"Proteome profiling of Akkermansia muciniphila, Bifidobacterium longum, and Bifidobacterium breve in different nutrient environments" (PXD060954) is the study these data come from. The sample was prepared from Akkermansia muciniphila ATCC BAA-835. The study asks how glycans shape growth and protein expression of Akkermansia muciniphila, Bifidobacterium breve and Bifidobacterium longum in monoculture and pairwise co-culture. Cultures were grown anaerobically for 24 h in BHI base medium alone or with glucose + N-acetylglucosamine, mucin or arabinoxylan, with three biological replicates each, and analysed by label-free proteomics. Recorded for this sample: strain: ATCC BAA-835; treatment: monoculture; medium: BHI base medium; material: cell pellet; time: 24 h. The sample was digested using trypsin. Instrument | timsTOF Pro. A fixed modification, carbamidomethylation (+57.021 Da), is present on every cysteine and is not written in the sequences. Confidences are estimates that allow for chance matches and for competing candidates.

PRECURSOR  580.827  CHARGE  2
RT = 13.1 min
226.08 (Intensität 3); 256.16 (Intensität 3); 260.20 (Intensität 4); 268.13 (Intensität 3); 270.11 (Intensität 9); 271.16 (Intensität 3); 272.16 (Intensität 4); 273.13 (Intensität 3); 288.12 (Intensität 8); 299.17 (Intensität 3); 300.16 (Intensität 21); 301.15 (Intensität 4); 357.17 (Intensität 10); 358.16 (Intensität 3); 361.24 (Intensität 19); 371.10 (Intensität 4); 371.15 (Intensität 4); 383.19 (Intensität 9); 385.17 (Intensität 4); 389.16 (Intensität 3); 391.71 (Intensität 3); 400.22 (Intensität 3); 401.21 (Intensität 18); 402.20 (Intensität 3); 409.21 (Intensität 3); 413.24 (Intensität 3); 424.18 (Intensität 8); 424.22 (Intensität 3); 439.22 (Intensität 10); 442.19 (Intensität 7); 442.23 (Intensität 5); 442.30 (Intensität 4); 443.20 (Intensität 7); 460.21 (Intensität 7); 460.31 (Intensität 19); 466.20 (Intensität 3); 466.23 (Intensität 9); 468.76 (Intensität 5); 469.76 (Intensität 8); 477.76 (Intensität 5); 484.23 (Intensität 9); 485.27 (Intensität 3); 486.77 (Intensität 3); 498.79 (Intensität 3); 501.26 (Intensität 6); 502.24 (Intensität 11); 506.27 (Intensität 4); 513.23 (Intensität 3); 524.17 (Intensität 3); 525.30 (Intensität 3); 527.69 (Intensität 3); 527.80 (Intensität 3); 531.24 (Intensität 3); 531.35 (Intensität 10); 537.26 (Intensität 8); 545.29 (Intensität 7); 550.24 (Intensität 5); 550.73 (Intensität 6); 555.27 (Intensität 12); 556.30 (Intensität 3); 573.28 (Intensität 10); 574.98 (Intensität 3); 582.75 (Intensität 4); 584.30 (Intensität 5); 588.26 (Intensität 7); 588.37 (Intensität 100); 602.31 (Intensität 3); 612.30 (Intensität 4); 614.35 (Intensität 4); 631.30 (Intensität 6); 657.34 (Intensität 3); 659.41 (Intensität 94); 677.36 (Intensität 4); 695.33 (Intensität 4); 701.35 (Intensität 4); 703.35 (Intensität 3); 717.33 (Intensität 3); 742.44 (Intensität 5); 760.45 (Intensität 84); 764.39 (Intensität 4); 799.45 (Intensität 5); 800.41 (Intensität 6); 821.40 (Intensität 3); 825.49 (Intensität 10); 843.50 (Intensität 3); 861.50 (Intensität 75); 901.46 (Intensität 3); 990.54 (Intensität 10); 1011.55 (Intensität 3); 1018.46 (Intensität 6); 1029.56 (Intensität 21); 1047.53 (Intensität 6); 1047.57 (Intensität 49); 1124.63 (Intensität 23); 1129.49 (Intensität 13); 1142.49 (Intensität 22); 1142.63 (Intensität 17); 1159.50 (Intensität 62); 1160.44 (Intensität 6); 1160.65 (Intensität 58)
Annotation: y2 (260.20), internal-GET-18 (270.11), a3 (272.16), internal-GET (288.12), b3 (300.16), internal-TAGA (301.15), y3 (361.24), b4-18 (383.19), b4 (401.21), y4-18 (442.30), y4 (460.31), b5-18 (484.23), y10-18(2+) (486.77), b5 (502.24), y5 (531.35), a6 (545.29), b6-18 (555.27), b6 (573.28), y6 (588.37), b7-18 (612.30), y7 (659.41), b8 (701.35), y8-18 (742.44), y8 (760.45), b9 (800.41), y9-18 (843.50), y9 (861.50), b10 (901.46), y10 (990.54), y11-18 (1029.56), y11 (1047.57), parent (1160.65)
Call: LGETTAGAVTLK (0.99)
Chemical formula: C50H89N13O18 | Monoisotopic mass: 1159.6449 Da | Explained intensity: 62% | Backbone bonds with an ion: 10 of 11 | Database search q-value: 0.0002 | Protein match: Outer membrane autotransporter barrel domain protein (Amuc_0687, B2UPY9) | Position in protein: 276-287 | Precursor neutral mass: 1159.639 Da | Stretches of unproven order: L11-K12